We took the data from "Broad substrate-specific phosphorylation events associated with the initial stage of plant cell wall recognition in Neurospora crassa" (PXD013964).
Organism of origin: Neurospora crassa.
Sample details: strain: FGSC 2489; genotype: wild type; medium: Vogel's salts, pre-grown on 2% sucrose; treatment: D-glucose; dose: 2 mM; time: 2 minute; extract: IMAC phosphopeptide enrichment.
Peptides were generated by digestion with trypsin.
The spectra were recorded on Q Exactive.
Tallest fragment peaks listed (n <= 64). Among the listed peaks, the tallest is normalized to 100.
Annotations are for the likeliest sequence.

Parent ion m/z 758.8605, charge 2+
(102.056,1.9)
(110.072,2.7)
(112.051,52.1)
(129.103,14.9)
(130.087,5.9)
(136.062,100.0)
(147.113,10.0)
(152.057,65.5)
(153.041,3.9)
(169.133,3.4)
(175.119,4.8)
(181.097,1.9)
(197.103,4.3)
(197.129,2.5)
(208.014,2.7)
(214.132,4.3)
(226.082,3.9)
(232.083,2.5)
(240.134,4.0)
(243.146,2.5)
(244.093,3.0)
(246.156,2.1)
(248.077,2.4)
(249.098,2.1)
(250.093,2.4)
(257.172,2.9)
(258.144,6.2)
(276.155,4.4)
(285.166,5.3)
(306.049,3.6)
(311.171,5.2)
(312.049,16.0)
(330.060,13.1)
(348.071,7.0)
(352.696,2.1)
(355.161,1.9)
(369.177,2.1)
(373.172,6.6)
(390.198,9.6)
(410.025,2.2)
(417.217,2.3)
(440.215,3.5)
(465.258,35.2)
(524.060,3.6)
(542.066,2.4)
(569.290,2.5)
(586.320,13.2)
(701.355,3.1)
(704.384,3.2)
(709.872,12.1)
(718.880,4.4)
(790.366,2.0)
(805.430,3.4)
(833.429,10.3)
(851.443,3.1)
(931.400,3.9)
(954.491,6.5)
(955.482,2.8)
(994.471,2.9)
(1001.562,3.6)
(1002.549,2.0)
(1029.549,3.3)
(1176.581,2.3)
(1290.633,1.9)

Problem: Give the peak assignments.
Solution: {"102.056": "immonium E", "129.103": "y(1)-H2O+", "130.087": "y(1)-NH3+", "147.113": "y(1)+", "197.103": "b(2)-NH3+", "214.132": "b(2)+", "240.134": "internal PAA", "257.172": "a(3)+", "258.144": "y(2)-H2O+", "276.155": "y(2)+", "285.166": "b(3)+", "311.171": "internal PVN", "352.696": "b(8)-H3PO4++", "369.177": "internal PAAE", "373.172": "y(3)-NH3+", "390.198": "y(3)+", "417.217": "b(9)-H3PO4++", "440.215": "internal EPVN", "465.258": "b(5)-H3PO4+", "569.290": "y(5)-NH3+", "586.320": "y(5)+", "704.384": "b(8)-H3PO4+", "709.872": "parent-H3PO4++", "833.429": "b(9)-H3PO4+", "931.400": "b(9)+", "954.491": "y(9)+", "1029.549": "b(11)-H3PO4+"}

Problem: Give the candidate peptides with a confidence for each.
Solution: GRAPT(+79.97)PAAEPVNEK
Probability correct: 0.99

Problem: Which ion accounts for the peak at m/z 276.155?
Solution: The signal at m/z 276.155 corresponds to y(2)+, namely the last 2 residues (EK), charge 1+.